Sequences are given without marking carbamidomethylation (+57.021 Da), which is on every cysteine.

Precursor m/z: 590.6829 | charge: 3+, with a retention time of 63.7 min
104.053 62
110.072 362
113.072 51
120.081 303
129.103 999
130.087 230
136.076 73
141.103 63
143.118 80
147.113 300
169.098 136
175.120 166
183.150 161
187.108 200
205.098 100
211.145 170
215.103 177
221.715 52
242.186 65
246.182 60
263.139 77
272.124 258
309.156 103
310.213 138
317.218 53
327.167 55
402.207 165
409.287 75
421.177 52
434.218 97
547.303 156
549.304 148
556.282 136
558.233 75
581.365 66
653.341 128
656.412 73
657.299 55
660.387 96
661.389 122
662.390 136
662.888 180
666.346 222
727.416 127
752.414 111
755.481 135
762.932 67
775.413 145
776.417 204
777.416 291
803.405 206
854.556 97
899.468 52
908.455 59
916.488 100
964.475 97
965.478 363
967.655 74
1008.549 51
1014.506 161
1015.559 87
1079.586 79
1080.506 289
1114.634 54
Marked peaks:
y1 147.113
y2 246.182
y3 317.218
y6 666.346
y7 803.405
y7++ 402.207
y8 916.488
y9 1015.559
y10 1114.634
b2 205.098
b6 656.412
b7 755.481
b8 854.556
b11++ 581.365
b12++ 662.888
b13++ 727.416
b14++ 762.932
y1-H2O 129.103
y1-NH3 130.087
y8-NH3 899.468
y10-NH3++ 549.304
PIV internal 310.213
immonium H 110.072
immonium F 120.081
immonium Y 136.076
Possible identities:
1. FGLKPIVVLHGYEAVK | 99%
Calculated mass: 1769.0240 Da | Explained intensity: 47% | Backbone bonds with an ion: 11 of 15 | Measured neutral mass: 1769.027 Da
Further peaks fit a co-eluting peptide: VDGMDILCVR, charge 2, m/z 589.29; its peaks: y1 175.120, b2 215.103, b3 272.124, y3 434.218, y4 547.303, y5 660.387, y6 775.413

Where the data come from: Species of origin: Homo sapiens. Conditions of this sample: material: liver tissue; method: LC-MS/MS, Q Exactive HF. Fragmentation type: HCD.